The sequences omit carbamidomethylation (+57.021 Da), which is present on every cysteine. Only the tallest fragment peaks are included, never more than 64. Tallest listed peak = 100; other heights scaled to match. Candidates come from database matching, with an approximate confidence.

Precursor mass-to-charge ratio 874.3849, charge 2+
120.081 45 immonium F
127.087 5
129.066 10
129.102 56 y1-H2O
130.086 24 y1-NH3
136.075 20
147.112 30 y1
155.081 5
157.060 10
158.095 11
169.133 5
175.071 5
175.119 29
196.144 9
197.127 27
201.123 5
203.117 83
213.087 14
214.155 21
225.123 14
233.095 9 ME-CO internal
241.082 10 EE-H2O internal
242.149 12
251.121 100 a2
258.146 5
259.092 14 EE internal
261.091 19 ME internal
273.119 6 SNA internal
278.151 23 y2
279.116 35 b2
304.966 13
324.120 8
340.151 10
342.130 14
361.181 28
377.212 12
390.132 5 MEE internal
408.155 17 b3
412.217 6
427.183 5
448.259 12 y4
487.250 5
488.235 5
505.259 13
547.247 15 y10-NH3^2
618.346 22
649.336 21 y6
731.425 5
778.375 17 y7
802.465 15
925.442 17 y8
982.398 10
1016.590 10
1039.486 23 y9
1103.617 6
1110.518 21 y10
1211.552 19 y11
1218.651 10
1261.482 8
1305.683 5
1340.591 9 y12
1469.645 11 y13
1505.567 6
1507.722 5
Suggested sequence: FMEETANFESNAVMK
Match confidence: 99%
Bond coverage: 11 of 14
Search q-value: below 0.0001
Source protein: Serine/threonine-protein kinase ATR (Atr, Q9JKK8)
Protein's organism: Mus musculus
Observed mass: 1746.755 Da
Residues whose order the peaks leave open: F1-M2, S10-N11, A12-V13

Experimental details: Species of origin: Mus musculus. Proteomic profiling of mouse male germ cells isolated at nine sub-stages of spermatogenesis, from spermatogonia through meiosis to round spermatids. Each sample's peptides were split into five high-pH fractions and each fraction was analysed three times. Recorded for this sample: material: male germ cells; fraction: fraction 1. Enzymatic digestion was performed using trypsin. How were the spectra acquired? On Q Exactive HF, using HCD.